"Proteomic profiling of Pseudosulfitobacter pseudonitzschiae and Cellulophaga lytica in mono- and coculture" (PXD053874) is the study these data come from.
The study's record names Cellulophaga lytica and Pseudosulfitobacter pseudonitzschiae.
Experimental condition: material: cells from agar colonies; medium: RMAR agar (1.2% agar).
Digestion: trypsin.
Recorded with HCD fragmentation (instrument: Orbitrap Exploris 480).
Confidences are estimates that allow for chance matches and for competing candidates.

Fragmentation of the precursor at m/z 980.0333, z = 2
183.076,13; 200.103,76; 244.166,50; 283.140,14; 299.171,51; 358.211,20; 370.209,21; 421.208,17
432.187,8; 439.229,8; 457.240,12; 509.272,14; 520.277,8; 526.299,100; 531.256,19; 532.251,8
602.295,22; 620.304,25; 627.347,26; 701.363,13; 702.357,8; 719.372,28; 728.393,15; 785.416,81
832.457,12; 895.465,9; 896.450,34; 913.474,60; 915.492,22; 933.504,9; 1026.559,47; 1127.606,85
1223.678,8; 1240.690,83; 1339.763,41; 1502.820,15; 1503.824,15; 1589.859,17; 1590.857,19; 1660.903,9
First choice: AQVASYVLTLQGTTPANPK
ID confidence: 99%
Alternatives: nothing close
Molecular formula: C87H143N23O28
Mass error: +2.4 ppm
Protein: Cytochrome c class I (Celly_2052, F0RE99)
Location: 263-281
Neutral mass: 1958.052 Da
Interpreted peaks:
m/z 183.076: b2-NH3
m/z 200.103: b2
m/z 244.166: y2
m/z 283.140: internal-PAN
m/z 299.171: b3
m/z 358.211: y3
m/z 370.209: b4
m/z 421.208: internal-VASY
m/z 439.229: b5-H2O
m/z 457.240: b5
m/z 509.272: y5-NH3
m/z 526.299: y5
m/z 602.295: b6-H2O
m/z 620.304: b6
m/z 627.347: y6
m/z 701.363: b7-H2O
m/z 719.372: b7
m/z 728.393: y7
m/z 785.416: y8
m/z 832.457: b8
m/z 895.465: y9-H2O
m/z 896.450: y9-NH3
m/z 913.474: y9
m/z 915.492: b9-H2O
m/z 933.504: b9
m/z 1026.559: y10
m/z 1127.606: y11
m/z 1240.690: y12
m/z 1339.763: y13
m/z 1502.820: y14
m/z 1503.824: y14 iso1
m/z 1589.859: y15
m/z 1590.857: y15 iso1
m/z 1660.903: y16